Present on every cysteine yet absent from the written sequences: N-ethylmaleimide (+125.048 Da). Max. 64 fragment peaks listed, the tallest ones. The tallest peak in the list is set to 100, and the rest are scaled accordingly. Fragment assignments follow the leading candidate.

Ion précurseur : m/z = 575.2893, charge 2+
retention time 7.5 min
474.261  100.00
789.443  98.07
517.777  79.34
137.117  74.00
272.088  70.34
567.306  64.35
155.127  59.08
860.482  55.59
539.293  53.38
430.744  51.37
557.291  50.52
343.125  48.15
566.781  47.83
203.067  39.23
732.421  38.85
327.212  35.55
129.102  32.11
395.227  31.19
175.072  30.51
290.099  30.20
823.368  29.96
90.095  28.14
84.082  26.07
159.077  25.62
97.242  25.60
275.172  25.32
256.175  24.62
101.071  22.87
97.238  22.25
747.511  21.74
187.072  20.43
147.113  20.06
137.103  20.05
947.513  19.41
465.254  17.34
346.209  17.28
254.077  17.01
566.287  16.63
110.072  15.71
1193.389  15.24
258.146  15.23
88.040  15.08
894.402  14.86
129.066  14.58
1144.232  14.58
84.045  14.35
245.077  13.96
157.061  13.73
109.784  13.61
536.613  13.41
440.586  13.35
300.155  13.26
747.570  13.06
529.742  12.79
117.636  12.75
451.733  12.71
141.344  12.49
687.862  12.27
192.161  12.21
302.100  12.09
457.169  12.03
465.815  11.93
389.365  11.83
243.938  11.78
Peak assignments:
mz,ion
88.040,a1
101.071,int AG-CO
129.066,int AG
137.117,y1-H2O
155.127,y1
159.077,int SA
175.072,a2
187.072,int DA
203.067,b2
256.175,y2
272.088,b3-H2O
290.099,b3
327.212,y3
343.125,b4-H2O
395.227,y8^2
430.744,y9^2
457.169,b6-H2O
465.254,y10-H2O^2
474.261,y10^2
517.777,y11^2
539.293,y5
566.287,parent-H2O^2
566.781,parent-NH3^2
732.421,y7
789.443,y8
823.368,b9
860.482,y9
894.402,b10
947.513,y10
Proposed sequence: DSSAGGK(+8.01)PDATK(+8.01), 0.99
Error: -0.3 ppm; Share of listed intensity explained: 64%; Cleavages seen: 9 of 11; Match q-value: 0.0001; Protein match: LD08195p (Unc-76, Q9W525); Organism: Drosophila melanogaster; Precursor neutral mass: 1148.564 Da; Stretches of unproven order: G6-K7, P8-D9

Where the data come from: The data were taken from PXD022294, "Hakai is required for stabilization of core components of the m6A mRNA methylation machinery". The biological source of the sample is Drosophila melanogaster. Protease for the digest: trypsin. Instrument and fragmentation method: Q Exactive Plus, HCD.